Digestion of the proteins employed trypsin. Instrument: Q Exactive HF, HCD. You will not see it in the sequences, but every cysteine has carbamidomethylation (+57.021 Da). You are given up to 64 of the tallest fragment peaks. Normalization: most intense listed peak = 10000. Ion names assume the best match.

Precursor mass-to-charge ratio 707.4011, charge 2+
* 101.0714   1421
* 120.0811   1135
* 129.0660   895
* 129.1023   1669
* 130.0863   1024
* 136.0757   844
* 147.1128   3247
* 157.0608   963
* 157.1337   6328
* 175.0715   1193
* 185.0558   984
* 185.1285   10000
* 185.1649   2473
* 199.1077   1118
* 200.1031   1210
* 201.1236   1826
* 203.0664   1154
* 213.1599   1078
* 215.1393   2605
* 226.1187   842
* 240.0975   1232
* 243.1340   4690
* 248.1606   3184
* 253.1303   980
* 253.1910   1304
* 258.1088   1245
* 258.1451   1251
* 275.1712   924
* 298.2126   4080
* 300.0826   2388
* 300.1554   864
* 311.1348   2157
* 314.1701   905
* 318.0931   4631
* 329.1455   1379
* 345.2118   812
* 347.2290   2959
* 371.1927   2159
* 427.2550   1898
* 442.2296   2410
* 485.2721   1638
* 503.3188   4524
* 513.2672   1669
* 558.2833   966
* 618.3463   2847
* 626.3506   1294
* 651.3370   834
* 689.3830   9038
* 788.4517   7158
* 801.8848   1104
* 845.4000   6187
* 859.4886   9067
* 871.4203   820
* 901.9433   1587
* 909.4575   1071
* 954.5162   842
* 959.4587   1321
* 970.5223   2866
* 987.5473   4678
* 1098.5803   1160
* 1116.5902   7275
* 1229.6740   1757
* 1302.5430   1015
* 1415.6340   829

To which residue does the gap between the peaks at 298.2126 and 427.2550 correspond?
With a residue mass of 129.0426, glutamate (E) matches the gap of 129.0424.

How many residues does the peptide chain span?
Length: 14 residues.

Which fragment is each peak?
101.0714,immonium Q
129.1023,y1-H2O
130.0863,y1-NH3
147.1128,y1
157.1337,a2
185.1285,b2
200.1031,int(QA)
201.1236,int(VT)
215.1393,int(IE-CO)
240.0975,int(EQ-H2O)
243.1340,int(IE)
248.1606,y2
258.1088,int(EQ)
298.2126,b3
311.1348,int(EQA-H2O)
329.1455,int(EQA)
347.2290,y3
371.1927,int(IEQ)
427.2550,b4
442.2296,int(IEQA)
485.2721,y10-H2O++
503.3188,y5
618.3463,y6
626.3506,b6
689.3830,y7
788.4517,y8
859.4886,y9
970.5223,y10-NH3
987.5473,y10
1098.5803,y11-H2O
1116.5902,y11
1229.6740,y12

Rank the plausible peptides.
1. ALIEQAVADGVVTK - high

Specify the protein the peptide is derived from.
Ssl0832 protein (ssl0832, P74691), residues 32 to 45.